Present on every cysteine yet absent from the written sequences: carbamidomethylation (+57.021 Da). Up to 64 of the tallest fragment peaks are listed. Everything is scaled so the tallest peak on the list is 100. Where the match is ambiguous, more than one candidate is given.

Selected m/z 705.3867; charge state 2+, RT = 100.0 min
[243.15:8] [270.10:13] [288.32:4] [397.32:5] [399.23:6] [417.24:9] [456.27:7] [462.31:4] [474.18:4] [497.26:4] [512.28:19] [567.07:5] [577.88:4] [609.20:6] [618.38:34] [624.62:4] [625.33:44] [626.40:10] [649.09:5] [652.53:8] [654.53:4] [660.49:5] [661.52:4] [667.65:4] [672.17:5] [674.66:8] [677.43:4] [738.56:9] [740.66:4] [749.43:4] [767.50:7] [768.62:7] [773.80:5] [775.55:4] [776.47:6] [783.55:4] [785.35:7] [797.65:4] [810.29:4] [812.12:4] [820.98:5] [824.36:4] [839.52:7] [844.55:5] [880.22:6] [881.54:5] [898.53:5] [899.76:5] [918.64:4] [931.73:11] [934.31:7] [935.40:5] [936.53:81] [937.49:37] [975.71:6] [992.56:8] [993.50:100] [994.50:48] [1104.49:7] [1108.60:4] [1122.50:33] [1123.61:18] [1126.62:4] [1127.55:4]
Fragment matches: 993.50 [y9], 936.53 [y8], 994.50 [y9 iso1], 625.33 [y5], 937.49 [y8 iso1], 618.38 [y11(2+)], 1122.50 [y10], 512.28 [y4], 1123.61 [y10 iso1], 270.10 [b3-H2O], 626.40 [y5 iso1], 738.56 [y6], 417.24 [b4], 839.52 [y7], 456.27 [b5-H2O], 785.35 [b8], 1104.49 [y10-H2O], 399.23 [b4-H2O], 397.32 [y3], 898.53 [b9], 497.26 [y9(2+)], 1126.62 [b11], 474.18 [b5], 1108.60 [b11-H2O]
Peptide: SSLEGPTILDIEK(+8)
Confidence in the match: almost certain
Modified residues: a heavy SILAC label on K13
Formula: C55[13C]6H104N12[15N]2O23
Monoisotopic mass: 1408.7541 Da
Precursor mass error: +3.4 ppm
Bond coverage: 10 of 12
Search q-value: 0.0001
Protein match: Cytoplasmic FMR1-interacting protein 1 (CYFIP1, Q7L576)
Protein positions: 582-594
Observed mass: 1408.759 Da

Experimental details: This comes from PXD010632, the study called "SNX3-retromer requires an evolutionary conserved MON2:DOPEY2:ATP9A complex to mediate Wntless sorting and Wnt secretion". The sample comes from Homo sapiens. Sample details: strain: RPE-1; material: cell lysate; extract: GFP nanotrap immunoprecipitation; silac channels: GFP (light), GFP-SNX3 (medium), GFP-SNX12 (heavy). Proteolysis: trypsin. Data were collected with CID fragmentation on LTQ Orbitrap Velos. Fragment masses are of low resolution, good to about 0.5 m/z.